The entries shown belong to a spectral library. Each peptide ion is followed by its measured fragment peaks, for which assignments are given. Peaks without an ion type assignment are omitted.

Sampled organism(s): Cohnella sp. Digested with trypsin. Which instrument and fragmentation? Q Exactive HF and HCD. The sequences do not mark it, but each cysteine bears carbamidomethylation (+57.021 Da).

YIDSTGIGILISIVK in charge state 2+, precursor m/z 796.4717
pico 129.10 intens. 0.11 y1-H2O
pico 136.08 intens. 0.43 imm. Y
pico 249.16 intens. 1.00 a2
pico 277.16 intens. 0.25 b2
pico 392.18 intens. 0.16 b3
pico 446.30 intens. 0.09 y4
pico 672.47 intens. 0.12 y6
pico 842.57 intens. 0.40 y8
pico 955.66 intens. 0.12 y9
pico 1012.67 intens. 0.29 y10
pico 1113.71 intens. 0.13 y11
pico 1315.77 intens. 0.33 y13
Match confidence: almost certain, 99%

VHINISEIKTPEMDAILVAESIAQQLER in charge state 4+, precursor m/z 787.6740
pico 102.06 intens. 0.08 imm. E
pico 171.11 intens. 0.06 internal-VA
pico 175.12 intens. 0.23 y1
pico 185.17 intens. 0.07 internal-LV-CO
pico 201.09 intens. 0.13 internal-AE
pico 213.16 intens. 0.07 internal-LV
pico 237.14 intens. 0.14 b2
pico 270.11 intens. 0.14 internal-AES-H2O
pico 288.12 intens. 0.08 internal-AES
pico 300.16 intens. 0.07 internal-DAI
pico 304.16 intens. 0.24 y2
pico 350.22 intens. 0.13 b3
pico 417.25 intens. 0.21 y3
pico 545.30 intens. 0.26 y4
pico 577.35 intens. 0.15 b5
pico 597.98 intens. 0.10 b16+++
pico 598.32 intens. 0.13 b16+++ 13C
pico 635.68 intens. 0.13 b17+++
pico 636.01 intens. 0.18 b17+++ 13C
pico 656.34 intens. 0.07 y5-NH3
pico 668.70 intens. 0.12 b18+++
pico 673.36 intens. 0.46 y5
pico 744.40 intens. 1.00 y6
pico 793.42 intens. 0.09 b7
pico 804.41 intens. 0.19 b14++
pico 830.92 intens. 0.07 b15-H2O++
pico 831.42 intens. 0.09 b15-H2O++ 13C
pico 839.93 intens. 0.75 b15++
pico 857.48 intens. 0.26 y7
pico 887.46 intens. 0.11 b16-H2O++
pico 896.47 intens. 0.82 b16++
pico 906.50 intens. 0.18 b8
pico 944.52 intens. 0.40 y8
pico 953.01 intens. 0.53 b17++
pico 1038.07 intens. 0.07 b19++
pico 1073.56 intens. 0.35 y9
pico 1137.09 intens. 0.09 b21-H2O++
pico 1144.60 intens. 0.39 y10
pico 1243.67 intens. 0.08 y11
pico 1244.66 intens. 0.09 y11 13C
Match confidence: almost certain, 99%

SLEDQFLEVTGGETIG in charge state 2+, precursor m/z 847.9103
pico 102.06 intens. 0.53 imm. E
pico 120.08 intens. 1.00 imm. F
pico 171.11 intens. 0.38 y2-H2O
pico 173.13 intens. 0.64 a2
pico 189.12 intens. 0.58 y2
pico 201.12 intens. 0.98 b2
pico 330.17 intens. 0.41 b3
pico 545.26 intens. 0.34 a5
pico 555.24 intens. 0.33 b5-H2O
pico 573.25 intens. 0.71 b5
pico 702.31 intens. 0.57 b6-H2O
pico 720.32 intens. 0.47 b6
pico 815.40 intens. 0.45 b7-H2O
pico 833.40 intens. 0.44 b7
pico 962.46 intens. 0.59 b8
pico 1061.52 intens. 0.44 b9
Match confidence: almost certain, 99%

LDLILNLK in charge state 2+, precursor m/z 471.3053
pico 129.10 intens. 0.10 y1-H2O
pico 130.09 intens. 0.07 y1-NH3
pico 147.11 intens. 0.18 y1
pico 199.18 intens. 0.24 internal-LI-CO
pico 200.14 intens. 0.05 internal-LN-CO
pico 201.12 intens. 0.74 a2
pico 227.18 intens. 0.14 internal-LI
pico 228.13 intens. 0.21 internal-LN
pico 229.12 intens. 0.78 b2
pico 260.20 intens. 0.21 y2
pico 314.21 intens. 0.06 a3
pico 341.22 intens. 0.27 internal-ILN
pico 342.20 intens. 0.37 b3
pico 357.21 intens. 0.13 y3-NH3
pico 374.24 intens. 0.33 y3
pico 437.28 intens. 0.03 b4-H2O
pico 454.30 intens. 0.13 internal-LILN
pico 455.29 intens. 0.08 b4
pico 487.32 intens. 1.00 y4
pico 600.41 intens. 0.64 y5
pico 682.41 intens. 0.03 b6
pico 713.49 intens. 0.97 y6
pico 810.51 intens. 0.04 y7-H2O
pico 811.49 intens. 0.04 y7-NH3
pico 828.52 intens. 0.70 y7
Match confidence: almost certain, 99%